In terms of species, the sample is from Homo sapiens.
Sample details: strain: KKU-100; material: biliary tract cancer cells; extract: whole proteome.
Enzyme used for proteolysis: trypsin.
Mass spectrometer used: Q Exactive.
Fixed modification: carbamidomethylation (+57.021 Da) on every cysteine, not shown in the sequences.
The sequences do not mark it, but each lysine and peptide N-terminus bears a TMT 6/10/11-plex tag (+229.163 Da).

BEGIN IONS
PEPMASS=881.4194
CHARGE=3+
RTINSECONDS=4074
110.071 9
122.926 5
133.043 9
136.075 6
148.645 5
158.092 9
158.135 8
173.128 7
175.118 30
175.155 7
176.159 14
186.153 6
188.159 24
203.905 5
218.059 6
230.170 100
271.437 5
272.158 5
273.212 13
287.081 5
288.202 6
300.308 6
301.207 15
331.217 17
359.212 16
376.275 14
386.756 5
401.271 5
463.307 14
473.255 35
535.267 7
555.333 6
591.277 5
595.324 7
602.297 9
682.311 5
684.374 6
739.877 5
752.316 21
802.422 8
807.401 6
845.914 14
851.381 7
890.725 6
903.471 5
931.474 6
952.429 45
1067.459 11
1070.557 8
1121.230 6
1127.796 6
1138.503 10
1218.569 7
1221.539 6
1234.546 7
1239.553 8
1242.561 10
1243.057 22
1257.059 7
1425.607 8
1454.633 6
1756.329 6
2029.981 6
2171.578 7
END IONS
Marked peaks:
- 175.12: y1
- 288.20: y2
- 535.27: y4
- 752.32: y6
- 851.38: y7
- 952.43: y8
- 1067.46: y9
- 1138.50: y10
- 1239.55: y11
- 1425.61: y13
- 301.21: b1
- 473.26: b3
- 602.30: b4
- 845.91: b12++
- 158.09: y1-NH3
- 1221.54: y11-H2O
- 273.21: a1
- 133.04: imm. C(cam)
- 230.17: intact tag
Interpretation: AGN(+0.98)EKEEGETADTVGCCSLR - more likely than not
Neutral mass: 2641.236 Da